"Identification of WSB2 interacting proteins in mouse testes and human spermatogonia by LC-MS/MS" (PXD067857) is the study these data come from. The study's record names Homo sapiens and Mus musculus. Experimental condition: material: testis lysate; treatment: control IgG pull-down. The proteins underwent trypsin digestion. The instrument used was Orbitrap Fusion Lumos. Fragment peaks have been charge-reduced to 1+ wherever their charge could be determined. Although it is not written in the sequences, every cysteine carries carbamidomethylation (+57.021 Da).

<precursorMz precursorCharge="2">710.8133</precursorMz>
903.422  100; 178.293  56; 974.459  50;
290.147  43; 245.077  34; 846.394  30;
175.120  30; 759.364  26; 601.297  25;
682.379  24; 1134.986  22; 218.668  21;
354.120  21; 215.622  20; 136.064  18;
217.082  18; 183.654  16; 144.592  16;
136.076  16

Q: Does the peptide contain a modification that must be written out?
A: The answer is no.

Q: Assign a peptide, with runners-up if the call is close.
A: DETTAGSSAPVDDR
How sure: 99%
Not ruled out: none found

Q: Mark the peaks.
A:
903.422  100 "y9"; 178.293  56 "unknown"; 974.459  50 "y10";
290.147  43 "y2"; 245.077  34 "b2"; 846.394  30 "y8";
175.120  30 "y1"; 759.364  26 "y7"; 601.297  25 "y5";
682.379  24 "unknown"; 1134.986  22 "unknown"; 218.668  21 "unknown";
354.120  21 "unknown"; 215.622  20 "unknown"; 136.064  18 "unknown";
217.082  18 "a2"; 183.654  16 "unknown"; 144.592  16 "unknown";
136.076  16 "unknown"

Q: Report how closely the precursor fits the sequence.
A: The calculated m/z comes out at 710.8130, for an error of +0.5 ppm.

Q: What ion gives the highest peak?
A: m/z 903.422 corresponds to y9, i.e. the last 9 residues (GSSAPVDDR), charge 1+.

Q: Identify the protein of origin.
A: Reproductive homeobox 8 (Rhox8, Q6VSS7, Mus musculus), residues 210 to 223.